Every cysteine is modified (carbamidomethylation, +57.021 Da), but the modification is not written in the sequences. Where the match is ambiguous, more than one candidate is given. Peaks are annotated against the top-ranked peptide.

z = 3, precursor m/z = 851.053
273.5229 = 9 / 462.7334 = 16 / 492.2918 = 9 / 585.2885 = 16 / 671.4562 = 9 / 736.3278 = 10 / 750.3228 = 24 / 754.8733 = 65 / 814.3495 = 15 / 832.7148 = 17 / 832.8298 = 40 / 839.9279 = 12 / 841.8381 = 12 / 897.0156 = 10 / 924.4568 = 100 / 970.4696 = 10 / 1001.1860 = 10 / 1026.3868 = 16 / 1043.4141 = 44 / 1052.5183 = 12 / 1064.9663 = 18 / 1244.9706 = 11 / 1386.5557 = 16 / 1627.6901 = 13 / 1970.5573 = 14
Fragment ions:
y8++	462.7334
y4	492.2918
y13++	754.8733
y15++	839.9279
y8	924.4568
b9-NH3	1026.3868
b9	1043.4141
y9	1052.5183
b12	1386.5557
b14	1627.6901
Plausible peptides:
1. DGNYYMEGILDDIQPDGYGFLR, probability 0.90
Modified residues: none
Monoisotopic mass: 2550.1373 Da
Matched intensity: 57%

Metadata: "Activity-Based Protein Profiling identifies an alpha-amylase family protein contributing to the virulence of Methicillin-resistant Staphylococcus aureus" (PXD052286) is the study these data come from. Organism: Staphylococcus aureus. Recorded for this sample: strain: USA300 JE2; material: cells; medium: tryptic soy agar with 100 mM MgCl2; time: 24 h growth; extract: streptavidin enrichment of probe-labelled proteins. The digesting enzyme was trypsin. Instrument: LTQ Orbitrap; fragmentation: CID.